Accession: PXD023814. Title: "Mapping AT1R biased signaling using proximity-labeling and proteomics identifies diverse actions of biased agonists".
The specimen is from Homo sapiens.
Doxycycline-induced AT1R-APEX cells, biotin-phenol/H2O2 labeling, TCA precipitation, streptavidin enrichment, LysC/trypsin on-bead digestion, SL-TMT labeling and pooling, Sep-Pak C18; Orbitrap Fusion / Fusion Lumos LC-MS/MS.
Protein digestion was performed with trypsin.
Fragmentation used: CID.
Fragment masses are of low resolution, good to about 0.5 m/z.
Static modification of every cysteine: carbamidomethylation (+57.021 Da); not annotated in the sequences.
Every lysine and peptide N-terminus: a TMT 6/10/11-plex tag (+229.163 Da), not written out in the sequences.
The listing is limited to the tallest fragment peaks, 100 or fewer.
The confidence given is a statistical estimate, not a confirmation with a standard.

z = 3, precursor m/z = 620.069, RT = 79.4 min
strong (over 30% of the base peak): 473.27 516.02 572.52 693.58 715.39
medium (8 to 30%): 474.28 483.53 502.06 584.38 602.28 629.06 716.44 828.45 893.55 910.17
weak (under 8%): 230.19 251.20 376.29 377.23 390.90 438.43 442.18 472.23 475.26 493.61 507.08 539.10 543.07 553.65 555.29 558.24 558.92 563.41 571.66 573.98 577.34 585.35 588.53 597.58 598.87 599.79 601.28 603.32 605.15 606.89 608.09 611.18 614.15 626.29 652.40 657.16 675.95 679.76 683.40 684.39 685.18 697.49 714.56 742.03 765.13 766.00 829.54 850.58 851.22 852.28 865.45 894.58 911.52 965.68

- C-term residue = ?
  The residue is lysine (K).

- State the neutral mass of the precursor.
  From (m/z − 1.00728) × 3 we get 1857.185 Da.

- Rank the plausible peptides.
  VLLAGPLHILEPK
Certainty: 99%
Alternatives: none

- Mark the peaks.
  516.02 b8^2+ | 693.58 b11^2+ | 572.52 b9^2+ | 473.27 y2 | 715.39 y4 | 893.55 b7 | 602.28 y3 | 629.06 b10^2+ | 828.45 y5 | 716.44 y4 13C | 483.53 y6^2+ | 474.28 y2 13C | 584.38 y3-H2O | 376.29 y1 | 894.58 b7 13C | 683.40 b5 | 603.32 y3 13C | 829.54 y5 13C | 588.53 y8^2+ | 555.29 b3 | 377.23 y1 13C | 684.39 b5 13C | 585.35 y3-H2O 13C

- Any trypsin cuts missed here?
  No.

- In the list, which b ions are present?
  b3, b5, b7, b8, b9, b10 and b11.

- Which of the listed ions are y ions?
  y1, y2, y3, y4, y5, y6 and y8.

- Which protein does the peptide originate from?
  Tyrosine-protein phosphatase non-receptor type 21 (PTPN21, Q16825), residues 749 to 761.